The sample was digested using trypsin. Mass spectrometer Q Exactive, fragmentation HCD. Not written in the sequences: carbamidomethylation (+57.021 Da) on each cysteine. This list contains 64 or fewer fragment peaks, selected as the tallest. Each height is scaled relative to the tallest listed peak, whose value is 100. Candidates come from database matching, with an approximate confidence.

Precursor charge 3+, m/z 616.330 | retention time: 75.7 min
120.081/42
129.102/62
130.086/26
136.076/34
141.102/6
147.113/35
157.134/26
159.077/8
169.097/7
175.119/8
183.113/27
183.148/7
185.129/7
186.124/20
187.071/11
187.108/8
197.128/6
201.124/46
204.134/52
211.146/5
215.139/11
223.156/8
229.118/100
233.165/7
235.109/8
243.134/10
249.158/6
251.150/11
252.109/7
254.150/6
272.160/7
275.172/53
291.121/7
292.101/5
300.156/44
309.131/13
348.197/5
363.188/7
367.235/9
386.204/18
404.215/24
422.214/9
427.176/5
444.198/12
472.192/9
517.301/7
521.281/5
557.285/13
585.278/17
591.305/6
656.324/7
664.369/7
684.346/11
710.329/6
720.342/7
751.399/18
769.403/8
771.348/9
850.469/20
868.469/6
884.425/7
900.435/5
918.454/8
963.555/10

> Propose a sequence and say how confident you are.
IDAIYGNHLVSFIEAGK - very high, 99%

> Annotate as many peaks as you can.
120.081 Imm-F
129.102 y1-H2O+
130.086 y1-NH3+
136.076 Imm-Y
147.113 y1+
157.134 internal AI-CO
159.077 internal DA-CO
185.129 internal AI
186.124 y2-H2O+
187.071 internal DA
187.108 y2-NH3+
201.124 a2+
204.134 y2+
215.139 internal IE-CO
223.156 internal HL-CO
229.118 b2+
235.109 internal SF
243.134 internal IE
251.150 internal HL
252.109 internal NH
272.160 a3+
275.172 y3+
300.156 b3+
309.131 internal GNH
386.204 y4-H2O+
404.215 y4+
422.214 internal GNHL
472.192 internal YGNH
517.301 y5+
664.369 y6+
751.399 y7+
850.469 y8+
884.425 b8+
963.555 y9+

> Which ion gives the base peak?
The annotation at m/z 229.118 is b2+, which stands for the first 2 residues (ID), charge 1+.

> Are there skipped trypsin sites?
The peptide contains none.

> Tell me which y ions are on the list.
y1, y2, y3, y4, y5, y6, y7, y8 and y9.